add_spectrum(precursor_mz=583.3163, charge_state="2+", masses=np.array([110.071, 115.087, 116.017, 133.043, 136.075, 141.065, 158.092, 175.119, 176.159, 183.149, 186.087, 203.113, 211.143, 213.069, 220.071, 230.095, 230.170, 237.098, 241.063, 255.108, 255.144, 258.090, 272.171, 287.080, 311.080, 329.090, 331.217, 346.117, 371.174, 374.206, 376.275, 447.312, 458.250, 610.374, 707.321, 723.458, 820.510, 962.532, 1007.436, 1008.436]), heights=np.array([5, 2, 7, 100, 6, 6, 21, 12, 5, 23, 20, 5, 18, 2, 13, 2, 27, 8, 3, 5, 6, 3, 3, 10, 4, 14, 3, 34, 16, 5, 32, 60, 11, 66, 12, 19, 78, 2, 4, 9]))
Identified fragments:
376.275	y1 +K(tmt)
447.312	y2 +A
610.374	y3 +Y
723.458	y4 +L
820.510	y5 +P
186.087	b2 +NA
346.117	b3 +C(cam)
329.090	b3-NH3
158.092	a2
183.149	int PL-CO
211.143	int PL
230.095	int C(cam)P-CO
258.090	int C(cam)P
371.174	int C(cam)PL
374.206	int PLY
133.043	immonium C(cam)
136.075	immonium Y
230.170	whole tag
Best match: NAC(cam)PLYAK(tmt) (prob. 0.99)
Modified residues: carbamidomethylation on C3 and a TMT 6/10/11-plex tag on K8; Explained intensity: 80%; Bond coverage: 6 of 7; Precursor neutral mass: 1164.618 Da; Residues whose order the peaks leave open: N1-A2

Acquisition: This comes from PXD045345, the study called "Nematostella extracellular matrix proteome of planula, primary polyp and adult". Biological source: Nematostella vectensis. Conditions of this sample: material: decellularized mesoglea (extracellular matrix). Cleaved with trypsin. The experiment used Q Exactive as its mass spectrometer.